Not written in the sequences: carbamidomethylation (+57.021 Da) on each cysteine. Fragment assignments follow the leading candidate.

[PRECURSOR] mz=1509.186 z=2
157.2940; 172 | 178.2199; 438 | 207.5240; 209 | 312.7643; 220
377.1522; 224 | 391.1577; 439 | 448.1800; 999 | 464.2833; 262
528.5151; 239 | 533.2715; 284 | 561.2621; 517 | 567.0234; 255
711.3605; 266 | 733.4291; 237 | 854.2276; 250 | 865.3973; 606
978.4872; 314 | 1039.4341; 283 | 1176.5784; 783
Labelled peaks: 464.2833 (y(4)); 865.3973 (y(8)); 978.4872 (y(9) +L); 1176.5784 (y(11) +PT); 391.1577 (b(3) +[Delta:H(2)C(2)]-NSY); 448.1800 (b(4) +G); 561.2621 (b(5) +I); 533.2715 (a(5))
Best match: [Delta:H(2)C(2)]-NSYGIFESAGAAAAEDFNPTLGDNDFGIK
Probability: 40%
Runners-up: something else (60%)

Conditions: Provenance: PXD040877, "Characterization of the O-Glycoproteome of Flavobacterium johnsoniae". Sample organism: Flavobacterium johnsoniae UW101. The sample: strain: UW101; material: soluble fraction; extract: SDS-PAGE gel bands, trypsin digest. The digesting enzyme was trypsin. Instrument used: Orbitrap Fusion Lumos.